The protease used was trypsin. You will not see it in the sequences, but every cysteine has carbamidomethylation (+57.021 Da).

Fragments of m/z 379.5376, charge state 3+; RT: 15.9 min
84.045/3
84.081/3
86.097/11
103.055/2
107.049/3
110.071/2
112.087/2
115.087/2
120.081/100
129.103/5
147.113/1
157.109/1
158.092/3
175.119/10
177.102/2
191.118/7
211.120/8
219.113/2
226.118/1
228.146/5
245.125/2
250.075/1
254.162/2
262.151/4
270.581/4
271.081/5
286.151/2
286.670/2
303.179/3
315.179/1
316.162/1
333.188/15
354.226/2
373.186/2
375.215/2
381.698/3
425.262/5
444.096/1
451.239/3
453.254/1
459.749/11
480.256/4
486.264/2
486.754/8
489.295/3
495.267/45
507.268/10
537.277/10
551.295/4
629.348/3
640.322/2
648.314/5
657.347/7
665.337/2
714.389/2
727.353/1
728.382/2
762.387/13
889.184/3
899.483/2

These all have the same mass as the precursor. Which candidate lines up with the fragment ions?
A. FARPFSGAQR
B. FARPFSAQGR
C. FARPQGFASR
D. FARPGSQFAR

Answer: C

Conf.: secure, 99%
Annotated peaks: 120.081 imm(F); 495.267 y9²⁺; 333.188 y3; 762.387 y7; 459.749 y8²⁺; 175.119 y1; 537.277 y5; 486.754 y9-NH3²⁺; 191.118 a2; 657.347 b6; 648.314 y6-NH3; 228.146 AR internal; 262.151 y2; 480.256 y4; 629.348 a6; 381.698 y7²⁺; 158.092 y1-NH3; 84.045 imm(Q-NH3); 451.239 y8-NH3²⁺; 640.322 b6-NH3; 112.087 imm(R-NH3); 245.125 y2-NH3; 219.113 b2; 486.264 y9-H2O²⁺; 375.215 b3; 373.186 y7-NH3²⁺; 665.337 y6; 254.162 RP internal; 315.179 y3-H2O; 226.118 PQ internal; 316.162 y3-NH3; 453.254 ARPQ internal; 157.109 y1-H2O